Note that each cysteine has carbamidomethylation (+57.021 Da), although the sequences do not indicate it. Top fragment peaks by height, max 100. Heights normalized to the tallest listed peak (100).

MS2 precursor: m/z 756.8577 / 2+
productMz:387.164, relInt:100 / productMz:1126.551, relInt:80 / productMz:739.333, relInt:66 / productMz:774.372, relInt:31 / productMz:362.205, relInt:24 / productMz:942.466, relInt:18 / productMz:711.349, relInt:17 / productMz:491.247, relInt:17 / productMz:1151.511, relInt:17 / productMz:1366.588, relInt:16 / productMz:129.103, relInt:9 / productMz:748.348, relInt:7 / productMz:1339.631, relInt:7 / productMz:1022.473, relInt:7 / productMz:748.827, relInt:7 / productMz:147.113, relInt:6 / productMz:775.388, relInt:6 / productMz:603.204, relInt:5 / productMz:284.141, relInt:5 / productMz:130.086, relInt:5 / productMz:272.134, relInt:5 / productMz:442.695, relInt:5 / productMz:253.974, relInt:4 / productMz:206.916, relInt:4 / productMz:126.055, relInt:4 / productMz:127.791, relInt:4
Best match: RDDPSPAPWESGAK, 99%
Mods: none; Chemical formula: C65H97N19O23; Calculated monoisotopic mass: 1511.7005 Da; Precursor error: +0.2 ppm; Intensity explained: 86%; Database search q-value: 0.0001; Protein match: RING-type E3 ubiquitin transferase (LOC113504135, A0A7E5WMW4); Residues: 629-642; Neutral mass: 1511.701 Da
Explained peaks:
y1-H2O 129.10
y1-NH3 130.09
y1 147.11
b2 272.13
int. PW 284.14
y4 362.21
b3 387.16
y5 491.25
b7 739.33
prec-NH3 2+ 748.35
y7 774.37
y9 942.47
b9 1022.47
y11 1126.55
b10 1151.51
b13 1366.59

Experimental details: Species in the dataset: Spodoptera frugiperda and Trichoplusia ni. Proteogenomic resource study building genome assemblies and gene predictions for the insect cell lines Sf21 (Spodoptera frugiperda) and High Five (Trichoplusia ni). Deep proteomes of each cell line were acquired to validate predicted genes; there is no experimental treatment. The sample: strain: High Five; material: cells; extract: tryptic peptides, high pH reversed-phase prefractionated; method: MaxQuant Andromeda peak list, HCD FTMS. The digesting enzyme was trypsin. Fragment peaks have been charge-reduced to 1+ wherever their charge could be determined.